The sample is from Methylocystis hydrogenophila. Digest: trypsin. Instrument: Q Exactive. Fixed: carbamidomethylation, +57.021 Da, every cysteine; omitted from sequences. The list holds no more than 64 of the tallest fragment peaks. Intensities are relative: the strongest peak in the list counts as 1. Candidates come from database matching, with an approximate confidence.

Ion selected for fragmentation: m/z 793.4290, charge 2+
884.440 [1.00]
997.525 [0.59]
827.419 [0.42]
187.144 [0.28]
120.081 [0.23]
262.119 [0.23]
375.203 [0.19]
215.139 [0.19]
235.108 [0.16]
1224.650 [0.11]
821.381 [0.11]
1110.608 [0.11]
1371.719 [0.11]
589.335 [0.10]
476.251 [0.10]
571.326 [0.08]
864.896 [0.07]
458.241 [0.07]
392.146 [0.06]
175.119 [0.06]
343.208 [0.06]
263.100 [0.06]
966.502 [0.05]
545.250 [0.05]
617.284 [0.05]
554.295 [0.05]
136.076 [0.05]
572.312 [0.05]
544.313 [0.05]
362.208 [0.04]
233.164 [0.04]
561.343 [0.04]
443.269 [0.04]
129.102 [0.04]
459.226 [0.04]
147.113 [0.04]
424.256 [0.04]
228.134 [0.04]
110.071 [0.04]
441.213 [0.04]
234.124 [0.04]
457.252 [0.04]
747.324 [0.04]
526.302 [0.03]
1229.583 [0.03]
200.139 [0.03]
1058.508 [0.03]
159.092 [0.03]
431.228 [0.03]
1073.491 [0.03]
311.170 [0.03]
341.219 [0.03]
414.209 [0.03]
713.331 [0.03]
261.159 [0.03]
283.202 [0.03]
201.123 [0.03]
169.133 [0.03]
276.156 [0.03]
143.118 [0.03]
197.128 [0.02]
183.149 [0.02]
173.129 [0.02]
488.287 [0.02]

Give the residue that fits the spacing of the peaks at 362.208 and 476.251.
Gap of 114.043 observed, consistent with residue mass 114.043 for asparagine (N).

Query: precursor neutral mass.
That works out to 1584.843 Da: (m/z − 1.00728) × 2.

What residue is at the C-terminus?
That is arginine (R).

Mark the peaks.
| m/z | ion |
|---|---|
| 175.12 | y1 +R |
| 343.21 | y3 +PA |
| 457.25 | y4 +N |
| 617.28 | y5 +C |
| 827.42 | y7 +PL |
| 414.21 | y7^2+ |
| 884.44 | y8 +G |
| 997.53 | y9 +L |
| 1110.61 | y10 +L |
| 1224.65 | y11 +N |
| 1371.72 | y12 +F |
| 215.14 | b2 +TI |
| 362.21 | b3 +F |
| 476.25 | b4 +N |
| 589.34 | b5 +L |
| 197.13 | b2-18 |
| 458.24 | b4-18 |
| 459.23 | b4-17 |
| 571.33 | b5-18 |
| 572.31 | b5-17 |
| 187.14 | a2 |
| 561.34 | a5 |
| 200.14 | internal NL-28 |
| 228.13 | internal NL |
| 233.16 | internal IF-28 |
| 234.12 | internal FN-28 |
| 261.16 | internal IF |
| 262.12 | internal FN |
| 341.22 | internal NLL |
| 375.20 | internal IFN |
| 488.29 | internal IFNL |
| 120.08 | imm F |

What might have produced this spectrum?
TIFNLLGPLCNPAR
Confidence: very high
Could also be: none found

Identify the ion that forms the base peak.
m/z 884.440 is identified as y8, representing the last 8 residues (GPLCNPAR), charge 1+.

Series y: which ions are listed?
y1, y3, y4, y5, y7, y8, y9, y10, y11 and y12.